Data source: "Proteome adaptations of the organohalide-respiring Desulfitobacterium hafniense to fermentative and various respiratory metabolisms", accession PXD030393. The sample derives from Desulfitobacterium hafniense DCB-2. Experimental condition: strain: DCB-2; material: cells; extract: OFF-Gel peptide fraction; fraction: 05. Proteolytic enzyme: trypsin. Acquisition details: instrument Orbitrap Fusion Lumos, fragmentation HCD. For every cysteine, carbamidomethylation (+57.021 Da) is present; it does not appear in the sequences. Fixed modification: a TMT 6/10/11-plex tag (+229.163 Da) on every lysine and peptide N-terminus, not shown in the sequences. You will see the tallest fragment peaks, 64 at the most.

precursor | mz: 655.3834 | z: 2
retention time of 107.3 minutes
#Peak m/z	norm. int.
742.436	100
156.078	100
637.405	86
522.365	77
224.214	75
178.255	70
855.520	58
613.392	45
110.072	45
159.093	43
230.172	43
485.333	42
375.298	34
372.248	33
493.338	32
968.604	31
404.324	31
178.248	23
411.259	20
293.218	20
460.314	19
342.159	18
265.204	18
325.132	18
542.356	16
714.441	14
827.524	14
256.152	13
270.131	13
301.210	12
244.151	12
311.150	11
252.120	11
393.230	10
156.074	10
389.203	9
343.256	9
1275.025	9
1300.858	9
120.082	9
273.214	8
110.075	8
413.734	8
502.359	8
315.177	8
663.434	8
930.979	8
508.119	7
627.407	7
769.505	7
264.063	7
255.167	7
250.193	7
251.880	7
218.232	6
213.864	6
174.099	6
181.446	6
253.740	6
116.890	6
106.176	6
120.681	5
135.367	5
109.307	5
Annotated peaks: 156.078 [y1]; 342.159 [y2]; 301.210 [b1]; 372.248 [b2]; 485.333 [b3]; 613.392 [b4]; 742.436 [b5]; 855.520 [b6]; 968.604 [b7]; 273.214 [a1]; 714.441 [a5]; 827.524 [a6]; 110.072 [imm H]; 159.093 [imm W]; 230.172 [tag ion]
Proposed peptide: AAIQELLWH, very high
Formula: C59[13C]4H97N14[15N]O15 | Mass error: +9.9 ppm | Matched intensity: 42% | Bond coverage: 8 of 8 | Source protein: Metal dependent phosphohydrolase (Dhaf_2111, B8FS09) | Organism: Desulfitobacterium hafniense | Precursor neutral mass: 1308.752 Da | Specificity: one end was not made by the enzyme